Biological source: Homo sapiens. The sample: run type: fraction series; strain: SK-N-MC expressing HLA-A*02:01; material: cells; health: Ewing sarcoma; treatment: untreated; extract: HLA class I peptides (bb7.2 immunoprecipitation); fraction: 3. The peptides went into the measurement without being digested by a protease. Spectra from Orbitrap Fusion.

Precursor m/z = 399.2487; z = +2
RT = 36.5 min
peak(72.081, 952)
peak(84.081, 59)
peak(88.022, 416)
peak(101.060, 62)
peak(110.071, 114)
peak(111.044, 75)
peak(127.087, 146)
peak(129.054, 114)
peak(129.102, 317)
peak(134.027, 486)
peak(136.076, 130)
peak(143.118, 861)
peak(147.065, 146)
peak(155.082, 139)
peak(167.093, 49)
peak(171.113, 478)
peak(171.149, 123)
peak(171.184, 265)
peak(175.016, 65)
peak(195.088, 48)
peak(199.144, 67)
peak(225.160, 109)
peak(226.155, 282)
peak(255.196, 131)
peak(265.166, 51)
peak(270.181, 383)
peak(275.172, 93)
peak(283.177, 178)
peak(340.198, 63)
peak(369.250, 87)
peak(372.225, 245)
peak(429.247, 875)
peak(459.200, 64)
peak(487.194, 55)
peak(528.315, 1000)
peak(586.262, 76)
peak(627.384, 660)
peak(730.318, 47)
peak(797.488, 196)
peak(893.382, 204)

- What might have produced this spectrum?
  GLVVGPKGA (secure, 99%)

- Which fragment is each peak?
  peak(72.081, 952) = immonium V
peak(84.081, 59) = immonium K-NH3
peak(88.022, 416) = unassigned
peak(101.060, 62) = unassigned
peak(110.071, 114) = unassigned
peak(111.044, 75) = unassigned
peak(127.087, 146) = internal GP-CO
peak(129.054, 114) = unassigned
peak(129.102, 317) = unassigned
peak(134.027, 486) = unassigned
peak(136.076, 130) = unassigned
peak(143.118, 861) = a2
peak(147.065, 146) = unassigned
peak(155.082, 139) = internal GP
peak(167.093, 49) = unassigned
peak(171.113, 478) = b2
peak(171.149, 123) = internal VV-CO
peak(171.184, 265) = unassigned
peak(175.016, 65) = unassigned
peak(195.088, 48) = unassigned
peak(199.144, 67) = internal VV
peak(225.160, 109) = unassigned
peak(226.155, 282) = internal PK
peak(255.196, 131) = unassigned
peak(265.166, 51) = unassigned
peak(270.181, 383) = b3
peak(275.172, 93) = y3
peak(283.177, 178) = internal GPK
peak(340.198, 63) = internal GPKG
peak(369.250, 87) = b4
peak(372.225, 245) = y4
peak(429.247, 875) = y5
peak(459.200, 64) = unassigned
peak(487.194, 55) = unassigned
peak(528.315, 1000) = y6
peak(586.262, 76) = unassigned
peak(627.384, 660) = y7
peak(730.318, 47) = unassigned
peak(797.488, 196) = prec
peak(893.382, 204) = unassigned